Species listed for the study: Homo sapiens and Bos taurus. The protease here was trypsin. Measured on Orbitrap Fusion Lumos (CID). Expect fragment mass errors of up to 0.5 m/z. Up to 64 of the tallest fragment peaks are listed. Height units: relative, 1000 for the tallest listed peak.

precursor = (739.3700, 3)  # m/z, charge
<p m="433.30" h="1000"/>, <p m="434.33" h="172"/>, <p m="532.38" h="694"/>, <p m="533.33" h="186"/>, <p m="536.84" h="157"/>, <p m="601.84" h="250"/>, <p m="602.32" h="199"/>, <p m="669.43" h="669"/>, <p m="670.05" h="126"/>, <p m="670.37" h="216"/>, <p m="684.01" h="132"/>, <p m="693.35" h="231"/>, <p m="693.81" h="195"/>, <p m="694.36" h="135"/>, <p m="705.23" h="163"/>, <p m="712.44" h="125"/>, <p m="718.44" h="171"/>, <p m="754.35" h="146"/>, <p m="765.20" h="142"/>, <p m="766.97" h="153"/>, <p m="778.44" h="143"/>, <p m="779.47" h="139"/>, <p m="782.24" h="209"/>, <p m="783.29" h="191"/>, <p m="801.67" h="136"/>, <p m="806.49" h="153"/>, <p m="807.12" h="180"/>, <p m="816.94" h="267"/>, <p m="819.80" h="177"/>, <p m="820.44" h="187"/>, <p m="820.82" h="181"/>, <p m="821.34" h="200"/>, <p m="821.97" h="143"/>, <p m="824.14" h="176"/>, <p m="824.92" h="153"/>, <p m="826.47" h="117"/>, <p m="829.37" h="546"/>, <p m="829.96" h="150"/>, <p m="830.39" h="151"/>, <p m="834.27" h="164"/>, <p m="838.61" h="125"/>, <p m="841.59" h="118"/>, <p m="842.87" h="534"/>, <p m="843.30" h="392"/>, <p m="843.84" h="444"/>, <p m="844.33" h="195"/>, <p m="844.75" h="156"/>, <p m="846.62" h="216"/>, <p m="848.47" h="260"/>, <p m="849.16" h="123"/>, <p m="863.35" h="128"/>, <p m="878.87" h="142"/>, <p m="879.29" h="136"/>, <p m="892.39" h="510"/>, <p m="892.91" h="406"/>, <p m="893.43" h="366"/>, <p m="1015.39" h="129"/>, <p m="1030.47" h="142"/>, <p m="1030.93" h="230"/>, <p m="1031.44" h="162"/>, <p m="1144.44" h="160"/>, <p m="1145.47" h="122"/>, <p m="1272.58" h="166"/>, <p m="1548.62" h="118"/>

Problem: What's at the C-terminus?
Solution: That is lysine (K).

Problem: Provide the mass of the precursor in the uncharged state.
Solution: Mass (neutral) 2215.088 Da, computed as (m/z − 1.00728) × 3.

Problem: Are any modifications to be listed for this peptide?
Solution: Yes; a TMT 6/10/11-plex tag on the N-terminus, carbamidomethylation on C4 and a TMT 6/10/11-plex tag on K14.

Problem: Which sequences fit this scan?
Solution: [+229.1629]-EYFC[+57.0215]WEGAFQHVGK[+229.1629] - near certain, 99%

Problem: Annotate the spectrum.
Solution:
  433.30 y2
  532.38 y3
  669.43 y4
  829.37 b4
  842.87 b11^2
  892.39 b12^2
  533.33 y3 13C
  434.33 y2 13C
  1272.58 b8
  1144.44 b6
  536.84 y8^2
  1015.39 b5
  1145.47 b6 13C